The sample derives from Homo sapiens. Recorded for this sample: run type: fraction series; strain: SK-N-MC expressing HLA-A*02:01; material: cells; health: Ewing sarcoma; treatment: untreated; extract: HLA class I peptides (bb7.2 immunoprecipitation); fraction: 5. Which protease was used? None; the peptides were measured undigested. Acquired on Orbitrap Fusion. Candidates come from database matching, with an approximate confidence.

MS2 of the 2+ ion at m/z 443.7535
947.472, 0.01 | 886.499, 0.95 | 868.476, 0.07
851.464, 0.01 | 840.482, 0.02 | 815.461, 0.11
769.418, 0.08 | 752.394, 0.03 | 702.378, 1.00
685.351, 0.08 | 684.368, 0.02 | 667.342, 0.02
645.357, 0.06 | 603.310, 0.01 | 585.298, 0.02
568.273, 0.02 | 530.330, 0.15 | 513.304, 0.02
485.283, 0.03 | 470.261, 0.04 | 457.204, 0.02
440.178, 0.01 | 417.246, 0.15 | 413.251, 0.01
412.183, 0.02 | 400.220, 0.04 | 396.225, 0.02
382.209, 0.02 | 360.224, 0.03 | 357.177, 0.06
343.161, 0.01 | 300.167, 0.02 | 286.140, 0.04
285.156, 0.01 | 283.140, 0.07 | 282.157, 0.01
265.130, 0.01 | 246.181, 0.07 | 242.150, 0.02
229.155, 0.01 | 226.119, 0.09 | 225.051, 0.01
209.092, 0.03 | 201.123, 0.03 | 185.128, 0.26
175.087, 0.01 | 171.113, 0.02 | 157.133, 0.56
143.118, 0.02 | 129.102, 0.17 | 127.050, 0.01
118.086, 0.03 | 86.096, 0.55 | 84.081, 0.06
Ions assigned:
84.081: Imm-K-NH3
86.096: Imm-L/I
118.086: y1+
143.118: internal LG-CO
157.133: a2+
171.113: internal LG
185.128: b2+
229.155: y2-NH3+
242.150: b3+
246.181: y2+
285.156: internal IGN
286.140: internal LGD
300.167: internal GNK
343.161: internal GDIG
357.177: b4+
360.224: y3+
400.220: y4-NH3+
413.251: internal IGNK
417.246: y4+
470.261: b5+
513.304: y5-NH3+
530.330: y5+
645.357: y6+
684.368: y7-H2O+
685.351: y7-NH3+
702.378: y7+
752.394: b8-NH3+
769.418: b8+
815.461: y8+
886.499: parent+
Leading candidate: ALGDIGNKV (confidence 0.99)
Modified residues: none
Molecular formula: C38H67N11O13
Theoretical neutral mass: 885.4920 Da
Bonds covered: 8 of 8